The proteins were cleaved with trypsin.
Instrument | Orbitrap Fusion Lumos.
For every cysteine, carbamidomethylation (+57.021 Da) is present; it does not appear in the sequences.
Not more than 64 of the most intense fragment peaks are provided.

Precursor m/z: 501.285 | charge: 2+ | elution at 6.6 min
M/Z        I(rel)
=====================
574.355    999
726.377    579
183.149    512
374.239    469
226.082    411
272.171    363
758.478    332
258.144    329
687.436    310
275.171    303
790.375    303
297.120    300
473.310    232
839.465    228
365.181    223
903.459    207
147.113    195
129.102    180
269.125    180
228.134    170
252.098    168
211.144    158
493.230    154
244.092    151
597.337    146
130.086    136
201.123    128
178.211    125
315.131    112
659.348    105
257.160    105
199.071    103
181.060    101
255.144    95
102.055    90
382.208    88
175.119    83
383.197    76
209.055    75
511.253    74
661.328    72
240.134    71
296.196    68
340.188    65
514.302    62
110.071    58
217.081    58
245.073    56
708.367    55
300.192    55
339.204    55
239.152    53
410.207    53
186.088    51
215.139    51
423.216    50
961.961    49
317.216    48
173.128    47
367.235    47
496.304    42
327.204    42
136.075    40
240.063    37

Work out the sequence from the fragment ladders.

Neutral precursor mass: 1000.555 Da, from m/z 501.285 at charge 2+.

y series, reading in from the C-terminus, initial value water plus a proton (19.018):
y1 147.113: +128.095 = K
y2 275.171: +128.058 = Q
y3 374.239: +99.068 = V
y4 473.310: +99.071 = V
y5 574.355: +101.045 = T
y6 687.436: +113.081 = L/I
y7 758.478: +71.042 = A
From: last y ion; to: whole peptide (MH+); difference: 243.08 = a gap, perhaps D + Q, or E + N, or G + W

b ladder, starting at 1.007 for a proton, read from the N-terminus:
b2 244.092: +243.085 = a gap, perhaps D + Q, or E + N, or G + W
b3 315.131: +71.039 = A

From these steps alone: (243.085 Da)ALTVVQK. Each L may be isoleucine.

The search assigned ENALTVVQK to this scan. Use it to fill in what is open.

243.085 = EN (calculated 243.086)
Its calculated mass is 1000.555 Da, and the precursor gives 1000.555.

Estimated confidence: very high, 99%
Annotated peaks: 147.113: y1 +K, 275.171: y2 +Q, 374.239: y3 +V, 473.310: y4 +V, 574.355: y5 +T, 687.436: y6 +L, 758.478: y7 +A, 244.092: b2 +EN, 315.131: b3 +A, 129.102: y1-H2O, 130.086: y1-NH3, 257.160: y2-H2O, 258.144: y2-NH3, 226.082: b2-H2O, 297.120: b3-H2O, 410.207: b4-H2O, 511.253: b5-H2O, 102.055: a1, 173.128: TV-CO internal, 186.088: NA internal, 201.123: TV internal, 215.139: LT internal, 228.134: VQ internal, 300.192: TVV internal, 327.204: VVQ internal